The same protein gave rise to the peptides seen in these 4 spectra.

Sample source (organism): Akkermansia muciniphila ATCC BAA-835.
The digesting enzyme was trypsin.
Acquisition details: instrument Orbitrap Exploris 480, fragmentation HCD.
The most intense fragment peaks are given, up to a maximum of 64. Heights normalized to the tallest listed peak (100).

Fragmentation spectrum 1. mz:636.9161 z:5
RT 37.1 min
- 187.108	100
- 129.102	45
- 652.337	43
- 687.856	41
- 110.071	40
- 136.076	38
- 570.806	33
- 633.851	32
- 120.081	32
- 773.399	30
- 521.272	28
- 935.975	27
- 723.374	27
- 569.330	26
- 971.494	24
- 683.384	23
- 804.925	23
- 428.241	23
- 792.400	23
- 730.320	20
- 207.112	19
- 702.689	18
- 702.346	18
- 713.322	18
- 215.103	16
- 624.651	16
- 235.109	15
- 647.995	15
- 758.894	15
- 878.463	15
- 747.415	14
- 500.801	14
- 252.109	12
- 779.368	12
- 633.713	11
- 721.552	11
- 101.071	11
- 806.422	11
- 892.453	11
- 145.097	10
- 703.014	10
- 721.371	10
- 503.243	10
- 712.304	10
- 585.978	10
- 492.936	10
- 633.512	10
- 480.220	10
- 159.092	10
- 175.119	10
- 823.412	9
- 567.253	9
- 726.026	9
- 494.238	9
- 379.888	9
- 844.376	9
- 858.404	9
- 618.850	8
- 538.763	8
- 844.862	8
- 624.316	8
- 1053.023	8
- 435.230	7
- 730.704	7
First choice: HNEVSYKFAYADFDQVEHALVTADRVR (confidence 99%)
Fragment annotation: 187.108 is int. VS | 110.071 is Imm-H | 136.076 is Imm-Y | 633.851 is y11++ | 120.081 is Imm-F | 935.975 is y16++ | 569.330 is y10++ | 971.494 is y17++ | 683.384 is y12++ | 804.925 is y14++ | 730.320 is b6+ | 207.112 is int. AY-CO | 702.346 is y18+++ | 713.322 is b12++ | 624.651 is y16+++ 13C | 235.109 is int. AY | 647.995 is y17+++ | 878.463 is y15++ | 747.415 is y13++ | 500.801 is y9++ | 252.109 is b2+ | 633.713 is parent-NH3^5 13C | 101.071 is Imm-Q | 503.243 is b8++ | 712.304 is b6-H2O+ | 585.978 is y15+++ | 633.512 is parent-NH3^5 | 480.220 is b4+ | 175.119 is y1+ | 567.253 is b5+ | 726.026 is y19+++ | 494.238 is b8-H2O++ | 379.888 is y10+++ | 844.376 is b14++ | 858.404 is b7+ | 538.763 is b9++ | 624.316 is y16+++ | 1053.023 is y18++

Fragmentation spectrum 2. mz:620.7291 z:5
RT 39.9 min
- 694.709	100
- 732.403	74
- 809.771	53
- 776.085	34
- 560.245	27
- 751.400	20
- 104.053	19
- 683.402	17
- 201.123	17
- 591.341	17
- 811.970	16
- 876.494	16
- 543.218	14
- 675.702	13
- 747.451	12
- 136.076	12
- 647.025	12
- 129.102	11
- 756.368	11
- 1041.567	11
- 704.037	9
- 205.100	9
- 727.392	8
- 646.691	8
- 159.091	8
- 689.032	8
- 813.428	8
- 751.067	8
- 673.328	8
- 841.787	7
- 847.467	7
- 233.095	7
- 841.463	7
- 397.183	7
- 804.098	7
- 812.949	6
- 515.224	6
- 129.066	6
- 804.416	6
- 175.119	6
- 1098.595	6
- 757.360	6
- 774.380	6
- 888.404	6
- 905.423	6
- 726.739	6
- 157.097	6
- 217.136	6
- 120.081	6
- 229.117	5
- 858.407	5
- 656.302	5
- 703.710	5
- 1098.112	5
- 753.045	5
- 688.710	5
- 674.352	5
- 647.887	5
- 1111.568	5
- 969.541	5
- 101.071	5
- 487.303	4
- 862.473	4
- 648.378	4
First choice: AGGPNYLTMLGSWEEKALPQKLRTPGER (confidence 99%)
Fragment annotation: 694.709 is y18+++ | 732.403 is y19+++ | 809.771 is y21+++ | 776.085 is y20+++ | 560.245 is b6+ | 104.053 is Imm-M | 683.402 is y12++ | 591.341 is y10++ | 811.970 is y14++ | 876.494 is y15++ | 543.218 is b6-NH3+ | 675.702 is y17+++ | 747.451 is y13++ | 136.076 is Imm-Y | 647.025 is y16+++ 13C | 756.368 is b8-H2O+ | 1041.567 is y18++ | 205.100 is int. TM-CO | 646.691 is y16+++ | 159.091 is Imm-W | 673.328 is b7+ | 847.467 is y22+++ | 233.095 is int. TM | 397.183 is b5+ | 129.066 is b2+ | 175.119 is y1+ | 757.360 is b8-NH3+ | 774.380 is b8+ | 888.404 is b9-NH3+ | 905.423 is b9+ | 656.302 is b7-NH3+ | 1098.112 is y19++ | 647.887 is y11++ | 969.541 is y16++ | 101.071 is a2+

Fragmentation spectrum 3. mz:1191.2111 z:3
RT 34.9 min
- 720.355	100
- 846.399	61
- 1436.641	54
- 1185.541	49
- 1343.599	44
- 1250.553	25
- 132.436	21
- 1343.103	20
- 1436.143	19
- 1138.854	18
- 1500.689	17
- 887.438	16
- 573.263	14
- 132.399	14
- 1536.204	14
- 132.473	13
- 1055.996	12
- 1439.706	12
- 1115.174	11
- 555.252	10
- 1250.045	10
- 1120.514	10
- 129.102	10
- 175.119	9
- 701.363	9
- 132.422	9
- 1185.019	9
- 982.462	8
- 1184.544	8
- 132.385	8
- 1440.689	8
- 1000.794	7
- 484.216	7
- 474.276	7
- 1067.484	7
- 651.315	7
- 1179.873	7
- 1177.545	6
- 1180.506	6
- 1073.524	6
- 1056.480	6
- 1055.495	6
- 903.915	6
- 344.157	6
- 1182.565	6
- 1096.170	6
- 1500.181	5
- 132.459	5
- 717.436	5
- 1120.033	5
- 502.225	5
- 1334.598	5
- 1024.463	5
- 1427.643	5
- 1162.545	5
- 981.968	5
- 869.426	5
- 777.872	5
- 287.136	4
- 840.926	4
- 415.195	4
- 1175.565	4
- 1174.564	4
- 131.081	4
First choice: SAAGSQAKWWMEEFGVDHDPSRVYGENNTFR (confidence 99%)
Fragment annotation: 720.355 is y12++ | 846.399 is y14++ | 1436.641 is y23++ 13C | 1185.541 is parent-NH3+++ | 1343.599 is y22++ 13C | 1250.553 is y21++ 13C | 1343.103 is y22++ | 1436.143 is y23++ | 1500.689 is y24++ 13C | 887.438 is b9+ | 573.263 is b7+ | 1055.996 is y18++ 13C | 1439.706 is y12+ | 555.252 is b7-H2O+ | 1250.045 is y21++ | 175.119 is y1+ | 701.363 is b8+ | 982.462 is y17++ 13C | 1184.544 is y20++ | 484.216 is b6-H2O+ | 651.315 is y5+ | 1073.524 is b10+ | 1056.480 is b10-NH3+ | 1055.495 is y18++ | 903.915 is y15++ | 344.157 is int. AGSQ | 1500.181 is y24++ | 1120.033 is y19++ | 502.225 is b6+ | 1334.598 is y22-NH3++ | 1427.643 is y23-NH3++ | 981.968 is y17++ | 869.426 is b9-H2O+ | 777.872 is y13++ | 287.136 is b4+ | 131.081 is a2+

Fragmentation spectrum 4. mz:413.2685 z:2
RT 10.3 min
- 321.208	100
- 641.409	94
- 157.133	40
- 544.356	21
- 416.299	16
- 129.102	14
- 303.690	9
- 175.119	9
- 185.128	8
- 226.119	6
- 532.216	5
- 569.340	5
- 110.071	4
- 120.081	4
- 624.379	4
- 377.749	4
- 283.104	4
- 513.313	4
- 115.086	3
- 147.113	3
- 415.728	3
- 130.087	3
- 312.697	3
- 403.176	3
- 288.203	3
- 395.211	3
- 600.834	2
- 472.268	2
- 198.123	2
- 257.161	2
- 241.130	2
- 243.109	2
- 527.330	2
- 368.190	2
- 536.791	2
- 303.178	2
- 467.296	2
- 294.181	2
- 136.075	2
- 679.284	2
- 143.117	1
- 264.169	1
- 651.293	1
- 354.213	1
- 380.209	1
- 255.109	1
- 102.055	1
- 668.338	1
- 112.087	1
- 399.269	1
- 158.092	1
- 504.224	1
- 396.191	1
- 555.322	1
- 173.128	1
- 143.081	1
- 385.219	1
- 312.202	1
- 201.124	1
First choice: ALPQKLR (confidence 99%)
Fragment annotation: 321.208 is y5++ | 641.409 is y5+ | 157.133 is a2+ | 544.356 is y4+ | 416.299 is y3+ | 175.119 is y1+ | 185.128 is b2+ | 226.119 is int. PQ | 624.379 is y5-NH3+ | 377.749 is y6++ | 312.697 is y5-NH3++ | 288.203 is y2+ | 198.123 is int. PQ-CO | 257.161 is int. QK | 527.330 is y4-NH3+ | 467.296 is int. LPQK | 264.169 is b3-H2O+ | 354.213 is int. PQK | 112.087 is Imm-R-NH3 | 399.269 is y3-NH3+ | 158.092 is y1-NH3+

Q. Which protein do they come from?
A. L-glutamate gamma-semialdehyde dehydrogenase (Amuc_2066, B2UPA5).

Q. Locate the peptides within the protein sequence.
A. HNEVSYKFAYADFDQVEHALVTADRVR (554-580), AGGPNYLTMLGSWEEKALPQKLRTPGER (975-1002), ALPQKLR (991-997), SAAGSQAKWWMEEFGVDHDPSRVYGENNTFR (1023-1053).

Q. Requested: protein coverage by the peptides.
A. In residues: 86 of 1193, or 7%.